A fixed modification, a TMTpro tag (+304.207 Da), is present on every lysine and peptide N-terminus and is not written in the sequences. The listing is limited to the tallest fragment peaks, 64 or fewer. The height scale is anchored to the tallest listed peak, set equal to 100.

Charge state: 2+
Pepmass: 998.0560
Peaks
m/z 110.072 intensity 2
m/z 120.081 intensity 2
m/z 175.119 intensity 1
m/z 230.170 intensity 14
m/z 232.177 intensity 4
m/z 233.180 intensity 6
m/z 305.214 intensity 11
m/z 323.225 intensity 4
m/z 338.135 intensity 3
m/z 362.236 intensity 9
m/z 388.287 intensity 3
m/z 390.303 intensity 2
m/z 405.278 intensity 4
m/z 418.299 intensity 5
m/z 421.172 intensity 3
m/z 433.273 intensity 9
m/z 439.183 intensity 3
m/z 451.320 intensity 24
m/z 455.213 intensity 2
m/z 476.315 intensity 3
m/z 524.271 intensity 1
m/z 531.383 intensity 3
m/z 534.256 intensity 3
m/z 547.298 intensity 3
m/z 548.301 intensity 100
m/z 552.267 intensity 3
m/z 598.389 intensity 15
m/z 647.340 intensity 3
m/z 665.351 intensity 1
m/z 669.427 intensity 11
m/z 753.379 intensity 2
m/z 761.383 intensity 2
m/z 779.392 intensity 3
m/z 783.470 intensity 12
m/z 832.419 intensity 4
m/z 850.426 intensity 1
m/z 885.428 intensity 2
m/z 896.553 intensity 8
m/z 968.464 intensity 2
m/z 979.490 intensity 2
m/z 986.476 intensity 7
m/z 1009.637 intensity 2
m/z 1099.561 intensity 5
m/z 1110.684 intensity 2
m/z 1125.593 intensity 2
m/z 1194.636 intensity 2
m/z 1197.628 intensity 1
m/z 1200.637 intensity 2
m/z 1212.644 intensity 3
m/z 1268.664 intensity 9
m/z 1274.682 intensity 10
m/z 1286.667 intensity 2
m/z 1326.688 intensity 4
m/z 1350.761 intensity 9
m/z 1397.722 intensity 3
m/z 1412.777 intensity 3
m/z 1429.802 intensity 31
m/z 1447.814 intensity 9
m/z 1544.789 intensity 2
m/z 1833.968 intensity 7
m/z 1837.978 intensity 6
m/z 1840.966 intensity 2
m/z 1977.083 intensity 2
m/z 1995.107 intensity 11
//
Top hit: GADPE[-18.0106]ETILNAFK
P(correct): 45%
Lower-ranked matches: GADPEE[-18.0106]TILNAFK (prob. 45%)
These differ only in where the modification sits.
Protein's organism: Homo sapiens
Annotated peaks (best match): 120.08 is immonium F | 305.21 is whole tag | 338.14 is internal-PE[-18.0106]E | 362.24 is b1 | 405.28 is a2 | 433.27 is b2 | 439.18 is internal-PE[-18.0106]ET | 451.32 is y1 | 455.21 is internal-E[-18.0106]ETI | 548.30 is b3 | 552.27 is internal-PE[-18.0106]ETI | 598.39 is y2 | 665.35 is internal-PE[-18.0106]ETIL | 669.43 is y3 | 783.47 is y4 | 885.43 is b6 | 896.55 is y5 | 968.46 is b7-H2O | 986.48 is b7 | 1009.64 is y6 | 1099.56 is b8 | 1110.68 is y7 | 1194.64 is b9-H2O | 1212.64 is b9 | 1326.69 is b10 | 1350.76 is y9 | 1397.72 is b11 | 1429.80 is y10-H2O | 1447.81 is y10 | 1544.79 is b12 | 1995.11 is parent

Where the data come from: Species of origin: Homo sapiens. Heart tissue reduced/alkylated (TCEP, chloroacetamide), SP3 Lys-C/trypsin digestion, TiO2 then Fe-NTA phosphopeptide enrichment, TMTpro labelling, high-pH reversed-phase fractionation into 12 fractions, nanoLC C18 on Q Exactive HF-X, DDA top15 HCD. Proteins were proteolysed with trypsin. Mass spectrometer used: Q Exactive HF-X. Multiply charged fragments may be listed at their singly charged m/z, since the data were charge-deconvoluted.